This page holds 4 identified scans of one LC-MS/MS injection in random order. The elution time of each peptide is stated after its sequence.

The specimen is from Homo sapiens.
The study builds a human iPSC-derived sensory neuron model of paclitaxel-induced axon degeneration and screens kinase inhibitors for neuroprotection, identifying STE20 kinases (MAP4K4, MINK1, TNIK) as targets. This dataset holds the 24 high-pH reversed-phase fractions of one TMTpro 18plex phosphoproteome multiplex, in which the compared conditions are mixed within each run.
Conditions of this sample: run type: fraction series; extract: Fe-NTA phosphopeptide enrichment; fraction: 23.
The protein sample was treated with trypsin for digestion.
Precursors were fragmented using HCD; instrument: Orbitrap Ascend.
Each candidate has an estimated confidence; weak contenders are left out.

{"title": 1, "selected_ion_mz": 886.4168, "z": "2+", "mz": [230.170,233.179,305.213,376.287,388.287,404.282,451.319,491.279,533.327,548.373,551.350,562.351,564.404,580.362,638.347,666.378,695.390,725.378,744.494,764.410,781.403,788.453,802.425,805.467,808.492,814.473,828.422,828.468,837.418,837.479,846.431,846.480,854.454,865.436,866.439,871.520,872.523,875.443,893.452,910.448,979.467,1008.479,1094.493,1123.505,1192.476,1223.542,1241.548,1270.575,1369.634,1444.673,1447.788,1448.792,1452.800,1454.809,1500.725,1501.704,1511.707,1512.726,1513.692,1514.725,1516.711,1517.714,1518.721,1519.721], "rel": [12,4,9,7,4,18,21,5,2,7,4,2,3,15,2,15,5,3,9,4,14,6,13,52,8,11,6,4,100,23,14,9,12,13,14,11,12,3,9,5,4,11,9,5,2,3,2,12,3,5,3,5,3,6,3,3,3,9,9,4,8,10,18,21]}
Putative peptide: [+304.2071]-VFDDES[+79.9663]DEK[+304.2071]
ID confidence: very high
Fragment annotation: 451.319 y1 | 404.282 b1 | 580.362 y2 | 666.378 b3 | 781.403 b4 | 1270.575 y8-H3PO4 | 1008.479 y6-H3PO4 | 893.452 y5-H3PO4 | 305.213 whole tag | 1094.493 b7-H3PO4 | 376.287 a1 | 1123.505 y7-H3PO4 | 695.390 y3 | 910.448 b5 | 764.410 y4-H3PO4 | 551.350 b2 | 979.467 b6-H3PO4 | 1223.542 b8-H3PO4 | 1192.476 b7 | 562.351 y2-H2O
Eluted at 46.2 min

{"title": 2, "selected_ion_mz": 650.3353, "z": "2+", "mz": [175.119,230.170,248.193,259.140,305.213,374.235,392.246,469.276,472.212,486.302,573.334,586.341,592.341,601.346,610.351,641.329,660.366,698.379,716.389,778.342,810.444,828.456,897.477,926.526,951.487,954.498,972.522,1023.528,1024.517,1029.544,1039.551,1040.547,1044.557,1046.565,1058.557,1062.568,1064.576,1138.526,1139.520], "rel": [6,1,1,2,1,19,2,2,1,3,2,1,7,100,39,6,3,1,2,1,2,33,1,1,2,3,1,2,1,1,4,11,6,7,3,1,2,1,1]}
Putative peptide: [+304.2071]-S[+79.9663]PASSPLTR
ID confidence: very high
Fragment annotation: 601.346 parent-H3PO4++ | 828.456 y8 | 175.119 y1 | 641.329 parent-H2O++ | 660.366 y6 | 486.302 y4 | 573.334 y5 | 469.276 y4-NH3 | 810.444 y8-H2O | 716.389 b5-H3PO4 | 259.140 y2-NH3 | 926.526 b7-H3PO4 | 305.213 whole tag | 472.212 b1
Eluted at 35.2 min

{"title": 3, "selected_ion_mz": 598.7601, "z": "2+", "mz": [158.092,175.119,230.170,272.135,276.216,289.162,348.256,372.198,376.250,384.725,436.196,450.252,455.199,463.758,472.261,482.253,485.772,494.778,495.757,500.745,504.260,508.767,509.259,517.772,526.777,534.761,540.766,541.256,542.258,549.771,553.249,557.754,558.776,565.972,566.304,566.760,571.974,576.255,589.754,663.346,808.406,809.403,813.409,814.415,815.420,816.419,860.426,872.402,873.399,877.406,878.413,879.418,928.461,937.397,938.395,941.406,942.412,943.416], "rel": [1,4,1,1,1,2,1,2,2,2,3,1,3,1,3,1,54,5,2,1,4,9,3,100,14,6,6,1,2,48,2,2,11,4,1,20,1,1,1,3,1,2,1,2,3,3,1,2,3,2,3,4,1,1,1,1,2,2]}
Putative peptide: [+304.2071]-AM[+15.9949]GT[+79.9663]M[+15.9949]NR
ID confidence: very high
Fragment annotation: 549.771 parent-H3PO4++ | 566.760 parent-CH4SO++ | 175.119 y1 | 663.346 b4-H3PO4 | 436.196 y3 | 376.250 b1 | 372.198 y3-CH4SO | 289.162 y2 | 589.754 parent-H2O++ | 348.256 a1 | 272.135 y2-NH3 | 158.092 y1-NH3 | 576.255 y5-H3PO4
Eluted at 18.6 min

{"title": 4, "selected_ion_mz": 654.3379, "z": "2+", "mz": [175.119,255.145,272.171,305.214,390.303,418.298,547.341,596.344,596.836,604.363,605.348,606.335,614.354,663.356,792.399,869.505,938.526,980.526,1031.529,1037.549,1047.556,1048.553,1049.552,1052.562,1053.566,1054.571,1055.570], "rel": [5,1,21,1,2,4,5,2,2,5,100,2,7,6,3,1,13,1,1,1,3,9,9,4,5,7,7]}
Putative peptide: [+304.2071]-LEGPPAS[+79.9663]PR
ID confidence: very high
Fragment annotation: 605.348 parent-H3PO4++ | 272.171 y2 | 938.526 b7-H3PO4 | 663.356 y7-H3PO4 | 604.363 b3 | 175.119 y1 | 547.341 b2 | 418.298 b1 | 792.399 y8-H3PO4 | 390.303 a1 | 606.335 y6-H3PO4 | 255.145 y2-NH3 | 305.214 whole tag | 869.505 b6
Eluted at 37.6 min